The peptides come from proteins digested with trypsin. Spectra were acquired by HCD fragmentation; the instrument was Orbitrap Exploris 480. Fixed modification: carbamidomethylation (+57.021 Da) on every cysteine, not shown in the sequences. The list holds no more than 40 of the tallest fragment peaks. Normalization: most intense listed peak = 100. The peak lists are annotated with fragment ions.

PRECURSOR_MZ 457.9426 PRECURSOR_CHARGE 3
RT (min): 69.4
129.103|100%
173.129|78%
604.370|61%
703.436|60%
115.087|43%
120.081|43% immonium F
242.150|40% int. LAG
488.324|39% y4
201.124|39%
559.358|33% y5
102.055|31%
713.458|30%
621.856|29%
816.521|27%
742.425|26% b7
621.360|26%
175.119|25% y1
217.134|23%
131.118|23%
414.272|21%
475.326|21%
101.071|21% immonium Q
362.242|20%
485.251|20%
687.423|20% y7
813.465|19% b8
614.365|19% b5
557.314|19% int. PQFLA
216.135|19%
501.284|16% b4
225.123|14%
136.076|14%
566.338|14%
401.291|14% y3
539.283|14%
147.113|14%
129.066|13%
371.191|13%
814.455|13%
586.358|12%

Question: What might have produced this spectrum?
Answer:
  KPQFLAGAASLLR (99%)